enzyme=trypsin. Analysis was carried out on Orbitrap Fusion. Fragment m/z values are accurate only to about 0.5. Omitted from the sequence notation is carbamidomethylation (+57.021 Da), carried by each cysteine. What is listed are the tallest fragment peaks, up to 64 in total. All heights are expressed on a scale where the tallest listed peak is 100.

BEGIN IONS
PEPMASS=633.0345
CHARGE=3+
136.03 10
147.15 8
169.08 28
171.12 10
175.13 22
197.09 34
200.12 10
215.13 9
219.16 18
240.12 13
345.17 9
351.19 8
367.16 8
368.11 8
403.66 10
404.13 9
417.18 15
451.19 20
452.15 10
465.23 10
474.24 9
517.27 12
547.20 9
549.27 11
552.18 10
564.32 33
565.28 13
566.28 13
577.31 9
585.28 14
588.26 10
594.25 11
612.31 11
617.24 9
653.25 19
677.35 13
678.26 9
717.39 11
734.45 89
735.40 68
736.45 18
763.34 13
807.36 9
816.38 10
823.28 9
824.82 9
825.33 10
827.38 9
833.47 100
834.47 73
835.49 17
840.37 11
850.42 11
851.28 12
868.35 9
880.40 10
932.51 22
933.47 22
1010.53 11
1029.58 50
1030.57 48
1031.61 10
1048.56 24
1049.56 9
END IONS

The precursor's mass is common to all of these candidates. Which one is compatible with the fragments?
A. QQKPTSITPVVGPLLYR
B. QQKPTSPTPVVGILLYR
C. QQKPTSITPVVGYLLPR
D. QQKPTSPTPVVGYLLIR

QQKPTSPTPVVGILLYR, option B.

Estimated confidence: almost certain, 99%
Peak labels:
175.13  y1
451.19  y3
564.32  y4
677.35  y5
734.45  y6
833.47  y7
417.18  y7++
932.51  y8
1029.58  y9
868.35  b8
717.39  y6-NH3
367.16  b3-H2O
368.11  b3-NH3
465.23  b4-NH3
653.25  b6-NH3
850.42  b8-H2O
474.24  b9-H2O++
566.28  b5-NH3 or y10++
136.03  imm Y